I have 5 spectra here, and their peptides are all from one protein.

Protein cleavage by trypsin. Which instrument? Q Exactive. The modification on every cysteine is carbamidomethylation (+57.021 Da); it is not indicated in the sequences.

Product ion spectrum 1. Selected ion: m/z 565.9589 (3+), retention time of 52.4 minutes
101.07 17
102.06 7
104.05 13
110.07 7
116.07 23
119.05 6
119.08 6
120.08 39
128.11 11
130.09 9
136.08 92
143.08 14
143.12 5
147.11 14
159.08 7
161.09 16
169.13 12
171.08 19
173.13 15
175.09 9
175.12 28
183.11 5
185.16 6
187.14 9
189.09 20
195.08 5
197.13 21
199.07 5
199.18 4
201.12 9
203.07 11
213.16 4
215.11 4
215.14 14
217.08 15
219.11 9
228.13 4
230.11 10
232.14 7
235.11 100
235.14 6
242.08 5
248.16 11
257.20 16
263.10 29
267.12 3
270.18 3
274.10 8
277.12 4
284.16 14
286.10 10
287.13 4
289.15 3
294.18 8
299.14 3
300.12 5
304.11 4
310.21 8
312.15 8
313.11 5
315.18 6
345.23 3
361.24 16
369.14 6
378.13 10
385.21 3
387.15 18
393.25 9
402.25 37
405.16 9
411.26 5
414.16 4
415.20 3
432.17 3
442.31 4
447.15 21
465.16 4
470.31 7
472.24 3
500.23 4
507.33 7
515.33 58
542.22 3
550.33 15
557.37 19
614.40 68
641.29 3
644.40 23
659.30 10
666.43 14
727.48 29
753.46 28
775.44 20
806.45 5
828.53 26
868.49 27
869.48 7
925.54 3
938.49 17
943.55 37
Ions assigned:
147.11 → y1
248.16 → y2
361.24 → y3
557.37 → y5
644.40 → y6
775.44 → y7
938.49 → y8
201.12 → b2
659.30 → b7
130.09 → y1-NH3
116.07 → y2-NH3(2+)
270.18 → y5-H2O(2+)
183.11 → b2-H2O
641.29 → b7-H2O
173.13 → a2
274.10 → internal-TGD
284.16 → internal-SPV
287.13 → internal-SAQ
310.21 → internal-PVL
411.26 → internal-PVLT
415.20 → internal-MSPV
101.07 → Imm-Q
104.05 → Imm-M
136.08 → Imm-Y
Potential peptides:
#1 VTGDSAQVYMSPVLTK [very strong, 99%]
Probable co-eluting peptide: STDTLVIGIGR, charge 2, m/z 566.32; its peaks: y1 175.12, b2 189.09, y2 232.14, b3 304.11, y3 345.23, y4 402.25, b4 405.16, y5 515.33, y6 614.40, y7 727.48, y8 828.53, y9 943.55

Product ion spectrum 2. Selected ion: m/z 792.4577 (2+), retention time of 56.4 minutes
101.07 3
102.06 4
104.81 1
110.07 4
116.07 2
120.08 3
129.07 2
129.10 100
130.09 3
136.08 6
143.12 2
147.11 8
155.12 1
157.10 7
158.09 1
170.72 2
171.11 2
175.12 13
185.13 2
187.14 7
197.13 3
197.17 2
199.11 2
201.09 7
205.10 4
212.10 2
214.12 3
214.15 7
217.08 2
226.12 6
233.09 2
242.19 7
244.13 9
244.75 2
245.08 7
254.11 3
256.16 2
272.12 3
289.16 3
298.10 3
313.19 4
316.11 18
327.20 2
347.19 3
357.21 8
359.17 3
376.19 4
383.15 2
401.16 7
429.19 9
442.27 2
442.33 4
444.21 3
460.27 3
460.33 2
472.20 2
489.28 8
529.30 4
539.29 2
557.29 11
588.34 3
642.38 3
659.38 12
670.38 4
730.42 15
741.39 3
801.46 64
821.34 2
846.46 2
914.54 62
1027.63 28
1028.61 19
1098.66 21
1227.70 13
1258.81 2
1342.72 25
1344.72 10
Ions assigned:
175.12 → y1
289.16 → y2
376.19 → y3
489.28 → y4
588.34 → y5
659.38 → y6
730.42 → y7
801.46 → y8
914.54 → y9
1027.63 → y10
1098.66 → y11
1227.70 → y12
1342.72 → y13
242.19 → b2
357.21 → b3
557.29 → b5
670.38 → b6
158.09 → y1-NH3
359.17 → y3-NH3
539.29 → b5-H2O
529.30 → a5
642.38 → a6
143.12 → internal-AV-CO
171.11 → internal-AV
185.13 → internal-AL
201.09 → internal-EA
214.12 → internal-AAA
217.08 → internal-DE-CO
244.13 → internal-KD
245.08 → internal-DE
256.16 → internal-IAA
298.10 → internal-DEA-H2O
313.19 → internal-AAAV
316.11 → internal-DEA
327.20 → internal-IAAA
429.19 → internal-DEAL
444.21 → internal-KDEA
102.06 → Imm-E
Potential peptides:
#1 IKDEALIAAAVLSNR [very strong, 99%]

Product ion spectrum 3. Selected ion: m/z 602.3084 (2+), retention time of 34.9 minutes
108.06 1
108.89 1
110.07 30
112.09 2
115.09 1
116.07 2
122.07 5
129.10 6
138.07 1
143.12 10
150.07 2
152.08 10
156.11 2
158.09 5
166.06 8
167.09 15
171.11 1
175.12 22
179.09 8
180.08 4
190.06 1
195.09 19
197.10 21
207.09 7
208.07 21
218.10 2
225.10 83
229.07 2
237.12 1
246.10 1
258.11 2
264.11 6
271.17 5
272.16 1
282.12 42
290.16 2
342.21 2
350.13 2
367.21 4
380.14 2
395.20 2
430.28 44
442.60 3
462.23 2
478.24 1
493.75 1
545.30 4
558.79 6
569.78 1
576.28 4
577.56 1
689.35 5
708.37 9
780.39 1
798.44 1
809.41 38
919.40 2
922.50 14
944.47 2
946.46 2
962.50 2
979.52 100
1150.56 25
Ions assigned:
175.12 → y1
430.28 → y4
545.30 → y5
708.37 → y6
809.41 → y7
922.50 → y8
979.52 → y9
558.79 → y10(2+)
225.10 → b2
282.12 → b3
395.20 → b4
158.09 → y1-NH3
271.17 → y2-NH3
342.21 → y3-NH3
962.50 → y9-NH3
207.09 → b2-H2O
264.11 → b3-H2O
478.24 → b5-H2O
197.10 → a2
367.21 → a4
143.12 → internal-GI-CO
167.09 → internal-HG-CO
171.11 → internal-GI
195.09 → internal-HG
258.11 → internal-DAA
350.13 → internal-YDA
380.14 → internal-TYD
110.07 → Imm-H
112.09 → Imm-R-NH3
Potential peptides:
#1 SHGITYDAALR [very strong, 99%]

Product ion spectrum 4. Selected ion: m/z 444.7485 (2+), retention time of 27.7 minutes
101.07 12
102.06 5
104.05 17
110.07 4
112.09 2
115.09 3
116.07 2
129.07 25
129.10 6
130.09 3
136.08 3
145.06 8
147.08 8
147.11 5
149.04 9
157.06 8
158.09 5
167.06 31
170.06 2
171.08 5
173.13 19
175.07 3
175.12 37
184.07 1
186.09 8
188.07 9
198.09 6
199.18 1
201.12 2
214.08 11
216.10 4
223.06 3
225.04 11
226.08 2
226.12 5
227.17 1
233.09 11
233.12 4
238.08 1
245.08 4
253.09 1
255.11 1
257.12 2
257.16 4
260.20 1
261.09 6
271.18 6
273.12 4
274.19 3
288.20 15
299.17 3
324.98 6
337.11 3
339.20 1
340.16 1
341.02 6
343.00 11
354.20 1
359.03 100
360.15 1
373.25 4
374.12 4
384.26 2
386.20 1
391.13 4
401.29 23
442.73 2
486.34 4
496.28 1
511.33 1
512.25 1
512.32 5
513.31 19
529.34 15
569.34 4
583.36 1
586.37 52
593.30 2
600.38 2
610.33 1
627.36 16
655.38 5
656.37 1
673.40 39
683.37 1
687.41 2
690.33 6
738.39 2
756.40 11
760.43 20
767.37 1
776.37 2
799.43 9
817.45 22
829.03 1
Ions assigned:
175.12 → y1
288.20 → y2
401.29 → y3
529.34 → y4
586.37 → y5
673.40 → y6
760.43 → y7
817.45 → y8
129.07 → b2
216.10 → b3
360.15 → b5
158.09 → y1-NH3
271.18 → y2-NH3
384.26 → y3-NH3
511.33 → y4-H2O
512.32 → y4-NH3
569.34 → y5-NH3
655.38 → y6-H2O
656.37 → y6-NH3
799.43 → y8-H2O
198.09 → b3-H2O
255.11 → internal-SGQ-H2O
273.12 → internal-SGQ
299.17 → internal-GQL
386.20 → internal-SGQL
112.09 → Imm-R-NH3
Potential peptides:
#1 AGSSGQLLR [very strong, 99%]

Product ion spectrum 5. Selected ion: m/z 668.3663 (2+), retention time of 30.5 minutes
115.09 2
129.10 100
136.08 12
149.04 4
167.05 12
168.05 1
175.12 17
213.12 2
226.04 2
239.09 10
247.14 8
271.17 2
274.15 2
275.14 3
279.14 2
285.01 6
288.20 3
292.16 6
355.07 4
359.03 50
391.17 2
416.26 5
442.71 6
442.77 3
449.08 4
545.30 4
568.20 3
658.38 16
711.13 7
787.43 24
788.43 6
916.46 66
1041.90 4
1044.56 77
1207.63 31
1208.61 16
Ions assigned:
175.12 → y1
288.20 → y2
416.26 → y3
545.30 → y4
658.38 → y5
787.43 → y6
916.46 → y7
1044.56 → y8
1207.63 → y9
292.16 → b2
271.17 → y2-NH3
274.15 → b2-H2O
275.14 → b2-NH3
136.08 → Imm-Y
Potential peptides:
#1 KYKEELEQLR [very strong, 99%]

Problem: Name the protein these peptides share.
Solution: Chaperone protein ClpB (clpB, A0AA87TF51, Treponema medium).

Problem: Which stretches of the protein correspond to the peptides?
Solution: VTGDSAQVYMSPVLTK (74-89), SHGITYDAALR (128-138), IKDEALIAAAVLSNR (365-379), KYKEELEQLR (474-483), AGSSGQLLR (524-532).

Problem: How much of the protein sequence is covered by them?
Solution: 61 of the 858 residues, or 7%.